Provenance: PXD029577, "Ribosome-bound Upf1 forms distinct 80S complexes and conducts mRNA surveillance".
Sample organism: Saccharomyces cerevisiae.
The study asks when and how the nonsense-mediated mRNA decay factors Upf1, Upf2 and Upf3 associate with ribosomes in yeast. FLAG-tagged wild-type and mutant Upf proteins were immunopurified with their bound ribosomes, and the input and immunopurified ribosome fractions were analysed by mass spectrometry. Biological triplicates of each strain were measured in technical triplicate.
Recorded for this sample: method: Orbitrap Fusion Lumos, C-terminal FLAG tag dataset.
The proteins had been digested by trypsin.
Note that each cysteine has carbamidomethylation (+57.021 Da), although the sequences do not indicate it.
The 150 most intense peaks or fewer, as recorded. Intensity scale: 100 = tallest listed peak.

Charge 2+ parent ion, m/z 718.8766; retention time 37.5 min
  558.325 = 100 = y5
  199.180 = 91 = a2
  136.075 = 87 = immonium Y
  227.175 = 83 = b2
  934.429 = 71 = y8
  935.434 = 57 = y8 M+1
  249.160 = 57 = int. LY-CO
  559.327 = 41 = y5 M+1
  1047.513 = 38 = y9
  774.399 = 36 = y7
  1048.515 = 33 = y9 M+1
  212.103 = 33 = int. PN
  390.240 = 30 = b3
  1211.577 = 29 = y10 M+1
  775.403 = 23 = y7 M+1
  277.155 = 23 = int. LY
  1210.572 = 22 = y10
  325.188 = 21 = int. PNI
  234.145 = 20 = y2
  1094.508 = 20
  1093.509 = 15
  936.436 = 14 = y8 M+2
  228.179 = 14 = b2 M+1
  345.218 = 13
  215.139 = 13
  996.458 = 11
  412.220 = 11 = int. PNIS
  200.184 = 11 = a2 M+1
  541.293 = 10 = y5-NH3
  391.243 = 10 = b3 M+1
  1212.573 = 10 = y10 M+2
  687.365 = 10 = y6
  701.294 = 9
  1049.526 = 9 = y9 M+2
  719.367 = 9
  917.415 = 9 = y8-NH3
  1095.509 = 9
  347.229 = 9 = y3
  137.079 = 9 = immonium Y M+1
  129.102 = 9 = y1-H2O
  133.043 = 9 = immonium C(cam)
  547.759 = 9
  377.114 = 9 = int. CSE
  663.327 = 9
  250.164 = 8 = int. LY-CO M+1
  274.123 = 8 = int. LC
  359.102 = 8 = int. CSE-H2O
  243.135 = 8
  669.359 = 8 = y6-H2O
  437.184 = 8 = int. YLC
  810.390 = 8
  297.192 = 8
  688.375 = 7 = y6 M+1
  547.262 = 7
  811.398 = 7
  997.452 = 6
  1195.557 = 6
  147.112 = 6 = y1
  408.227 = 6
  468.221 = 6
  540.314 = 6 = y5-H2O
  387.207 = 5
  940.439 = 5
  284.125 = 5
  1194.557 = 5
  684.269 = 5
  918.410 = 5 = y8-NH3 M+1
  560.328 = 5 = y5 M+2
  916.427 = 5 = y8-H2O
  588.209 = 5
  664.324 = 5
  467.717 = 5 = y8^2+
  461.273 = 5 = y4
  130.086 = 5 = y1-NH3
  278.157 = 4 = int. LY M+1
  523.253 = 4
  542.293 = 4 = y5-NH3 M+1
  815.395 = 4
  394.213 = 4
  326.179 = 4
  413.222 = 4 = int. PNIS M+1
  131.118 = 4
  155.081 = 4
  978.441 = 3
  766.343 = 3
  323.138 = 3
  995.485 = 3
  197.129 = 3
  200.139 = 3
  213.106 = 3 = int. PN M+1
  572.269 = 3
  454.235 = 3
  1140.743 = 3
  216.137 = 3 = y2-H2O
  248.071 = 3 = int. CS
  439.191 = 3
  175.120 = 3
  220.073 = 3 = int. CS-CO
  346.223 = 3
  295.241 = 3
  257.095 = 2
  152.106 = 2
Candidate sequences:
#1 LLYLCSEPNISK: 0.99
Modifications: only the fixed ones; Chemical formula: C64H105N15O20S; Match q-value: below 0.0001; Protein's organism: Saccharomyces cerevisiae; Precursor neutral mass: 1435.739 Da; Order not shown by the fragments: none